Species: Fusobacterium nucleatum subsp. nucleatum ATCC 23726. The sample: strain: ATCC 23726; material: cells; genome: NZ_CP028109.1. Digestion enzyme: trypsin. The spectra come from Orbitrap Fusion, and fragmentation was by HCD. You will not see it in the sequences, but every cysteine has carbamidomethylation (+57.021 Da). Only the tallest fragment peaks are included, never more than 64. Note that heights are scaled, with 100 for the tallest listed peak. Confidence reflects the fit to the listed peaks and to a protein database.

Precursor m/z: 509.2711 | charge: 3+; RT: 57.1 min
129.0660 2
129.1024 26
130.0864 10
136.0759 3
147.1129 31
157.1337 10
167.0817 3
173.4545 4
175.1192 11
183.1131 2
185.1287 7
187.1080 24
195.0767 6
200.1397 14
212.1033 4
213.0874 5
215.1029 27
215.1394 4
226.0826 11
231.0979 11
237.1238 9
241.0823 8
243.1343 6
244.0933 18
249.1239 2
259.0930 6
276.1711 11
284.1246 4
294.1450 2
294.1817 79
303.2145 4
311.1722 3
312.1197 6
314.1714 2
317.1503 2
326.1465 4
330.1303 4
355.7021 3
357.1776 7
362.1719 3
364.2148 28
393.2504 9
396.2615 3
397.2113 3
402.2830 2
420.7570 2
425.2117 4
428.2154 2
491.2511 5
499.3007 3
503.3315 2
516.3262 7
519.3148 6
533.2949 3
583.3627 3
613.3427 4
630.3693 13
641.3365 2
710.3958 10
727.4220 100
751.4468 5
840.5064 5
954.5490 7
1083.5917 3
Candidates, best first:
1. EEAIENIPNNVKR, 0.50
2. EEALENIPNNVKR, 0.50
Ion assignments, assuming the first:
  175.1192 y(1)
  231.0979 a(2)
  241.0823 b(2)-H2O
  259.0930 b(2)
  303.2145 y(2)
  312.1197 b(3)-H2O
  314.1714 EAI internal
  326.1465 PNN internal
  330.1303 b(3)
  355.7021 y(6)-NH3 2+
  357.1776 IEN internal
  364.2148 y(6) 2+
  402.2830 y(3)
  420.7570 y(7) 2+
  425.2117 PNNV internal
  428.2154 AIEN internal
  499.3007 y(4)-NH3
  516.3262 y(4)
  533.2949 y(9)-H2O 2+
  613.3427 y(5)-NH3
  630.3693 y(5)
  710.3958 y(6)-NH3
  727.4220 y(6)
  840.5064 y(7)
  954.5490 y(8)
  1083.5917 y(9)